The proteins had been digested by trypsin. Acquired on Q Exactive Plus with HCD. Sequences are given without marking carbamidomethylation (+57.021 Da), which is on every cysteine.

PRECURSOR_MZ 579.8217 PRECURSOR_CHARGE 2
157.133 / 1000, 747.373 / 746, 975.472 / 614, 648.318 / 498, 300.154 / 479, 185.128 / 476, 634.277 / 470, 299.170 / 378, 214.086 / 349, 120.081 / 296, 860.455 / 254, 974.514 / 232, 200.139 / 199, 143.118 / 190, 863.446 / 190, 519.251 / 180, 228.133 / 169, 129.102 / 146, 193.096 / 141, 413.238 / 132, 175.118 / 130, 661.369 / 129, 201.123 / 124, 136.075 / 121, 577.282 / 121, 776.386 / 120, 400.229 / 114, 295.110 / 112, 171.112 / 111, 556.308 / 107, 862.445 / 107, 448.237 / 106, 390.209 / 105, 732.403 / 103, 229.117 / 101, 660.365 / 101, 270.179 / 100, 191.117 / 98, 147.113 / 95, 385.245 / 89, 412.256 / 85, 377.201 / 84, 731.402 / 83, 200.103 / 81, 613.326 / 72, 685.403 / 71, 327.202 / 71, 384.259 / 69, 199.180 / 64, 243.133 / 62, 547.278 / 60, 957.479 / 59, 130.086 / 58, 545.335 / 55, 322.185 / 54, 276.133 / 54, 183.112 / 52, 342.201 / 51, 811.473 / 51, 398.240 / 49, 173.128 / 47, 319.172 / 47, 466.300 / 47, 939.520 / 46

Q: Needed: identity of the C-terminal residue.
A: K, that is, lysine.

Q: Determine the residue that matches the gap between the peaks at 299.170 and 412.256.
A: The match is leucine or isoleucine (L/I): gap 113.086, residue mass 113.084.

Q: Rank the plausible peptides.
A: ALNLVAEATEK (prob. 0.99)

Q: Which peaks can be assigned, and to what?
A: y1-18 129.102; y1-17 130.086; y1 147.113; a2 157.133; b2 185.128; b3 299.170; internal NLV 327.202; y3 377.201; a4 384.259; internal NLVA 398.240; b4 412.256; y4 448.237; y5 577.282; y6 648.318; y9-17 957.479; y9 974.514
Probably mixed in: AIDLIDEAGSR [z=2] - y1 175.118; b3 300.154; y3 319.172; y4 390.209; b4 413.238; y5 519.251; y6 634.277; y9 975.472